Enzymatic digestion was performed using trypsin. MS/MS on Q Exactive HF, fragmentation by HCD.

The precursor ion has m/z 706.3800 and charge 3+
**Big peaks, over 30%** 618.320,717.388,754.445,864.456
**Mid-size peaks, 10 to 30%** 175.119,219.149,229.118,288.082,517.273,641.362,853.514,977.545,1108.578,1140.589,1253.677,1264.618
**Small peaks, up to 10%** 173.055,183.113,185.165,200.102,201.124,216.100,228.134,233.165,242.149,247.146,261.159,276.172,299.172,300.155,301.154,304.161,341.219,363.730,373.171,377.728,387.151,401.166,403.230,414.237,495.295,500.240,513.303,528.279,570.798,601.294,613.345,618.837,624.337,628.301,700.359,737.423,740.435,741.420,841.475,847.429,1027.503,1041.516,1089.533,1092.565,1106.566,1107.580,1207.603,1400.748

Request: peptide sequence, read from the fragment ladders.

Precursor neutral mass is 2116.118 Da (m/z 706.3800, charge state 3+).

We read the y series from the C-terminus, starting from water plus a proton (19.018):
y1 175.119: +156.101 = R
y2 304.161: +129.042 = E
y3 403.230: +99.069 = V
y4 517.273: +114.043 = N
y5 618.320: +101.047 = T
y6 717.388: +99.068 = V
y7 864.456: +147.068 = F
y8 977.545: +113.089 = L/I
y9 1092.565: +115.020 = D
y10 1207.603: +115.038 = D
y11 1264.618: +57.015 = G
Taking the last y ion from MH+ leaves 852.51 = a gap, left open

b series, N-terminal residue first, counted from a proton (1.007):
b(n) 414.237: +413.230 = a gap, left open
b(n) 513.303: +99.066 = V
b(n) 641.362: +128.059 = Q
b(n) 754.445: +113.083 = L/I
b(n) 853.514: +99.069 = V
b(n) 1140.589: +287.075 = a gap, left open
b(n) 1253.677: +113.088 = L/I
b(n) 1400.748: +147.071 = F

These steps get as far as [413.230 Da]VQLVGDDLFVTNVER, leaving the gaps open. L stands for leucine or isoleucine, which have the same mass.

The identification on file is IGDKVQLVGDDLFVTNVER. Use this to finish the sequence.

413.230: IGDK, 413.227 by calculation
Its calculated mass is 2116.116 Da, and the precursor gives 2116.118.

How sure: 99%
Marked peaks:
173.06,internal GD
175.12,y1
183.11,internal VT-H2O
201.12,internal VT
216.10,internal TN
219.15,internal FV-CO
228.13,internal VQ
229.12,internal DL
233.17,internal LF-CO
242.15,internal QL
247.15,internal FV
261.16,internal LF
288.08,internal GDD
301.15,y5-NH3(2+)
304.16,y2
341.22,internal VQL
377.73,b7(2+)
387.15,internal VGDD
401.17,internal GDDL
403.23,y3
414.24,b4
495.30,b5-H2O
513.30,b5
517.27,y4
570.80,b11(2+)
601.29,y5-NH3
618.32,y5
624.34,b6-NH3
641.36,b6
700.36,y6-NH3
717.39,y6
737.42,b7-NH3
754.45,b7
847.43,y7-NH3
853.51,b8
864.46,y7
977.55,y8
1092.57,y9
1140.59,b11
1207.60,y10
1253.68,b12
1264.62,y11
1400.75,b13